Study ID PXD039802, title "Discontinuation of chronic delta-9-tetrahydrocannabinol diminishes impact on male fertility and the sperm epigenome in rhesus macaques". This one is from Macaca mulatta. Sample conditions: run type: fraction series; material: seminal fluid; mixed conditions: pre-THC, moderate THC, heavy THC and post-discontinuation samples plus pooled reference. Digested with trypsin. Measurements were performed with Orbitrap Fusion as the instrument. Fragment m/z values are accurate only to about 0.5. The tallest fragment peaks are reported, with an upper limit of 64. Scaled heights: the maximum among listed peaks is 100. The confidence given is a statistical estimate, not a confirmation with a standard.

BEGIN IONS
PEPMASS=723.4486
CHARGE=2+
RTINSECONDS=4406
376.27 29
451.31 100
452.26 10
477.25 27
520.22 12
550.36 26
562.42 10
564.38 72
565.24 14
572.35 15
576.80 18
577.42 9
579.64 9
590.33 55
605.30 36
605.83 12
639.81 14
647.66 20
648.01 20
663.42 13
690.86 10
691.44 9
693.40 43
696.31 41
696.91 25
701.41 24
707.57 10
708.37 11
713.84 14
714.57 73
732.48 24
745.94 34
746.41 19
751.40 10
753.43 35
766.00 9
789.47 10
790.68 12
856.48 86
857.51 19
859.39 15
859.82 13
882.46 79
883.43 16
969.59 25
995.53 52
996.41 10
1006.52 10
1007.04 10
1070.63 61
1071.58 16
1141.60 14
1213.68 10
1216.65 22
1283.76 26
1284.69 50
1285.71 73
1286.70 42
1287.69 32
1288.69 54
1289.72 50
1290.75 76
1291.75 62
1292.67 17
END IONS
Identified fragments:
ion	m/z
y1	451.31
y4	856.48
b5	882.46
prec-H2O++	714.57
y2	564.38
y6	1070.63
b3	590.33
b6	995.53
y3	693.40
b4	753.43
b1	376.27
b2	477.25
y5	969.59
y4 13C	857.51
y6 13C	1071.58
b5 13C	883.43
b3-H2O	572.35
y2 13C	565.24
b6 13C	996.41
y1 13C	452.26
a3	562.42
ID: (tmtpro)-ATIYELK(tmtpro), probability 99%
Modifications: a TMTpro tag on the N-terminus and a TMTpro tag on K7 | Theoretical neutral mass: 1444.8787 Da | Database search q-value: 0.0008 | Measured neutral mass: 1444.883 Da | Residues whose order the peaks leave open: none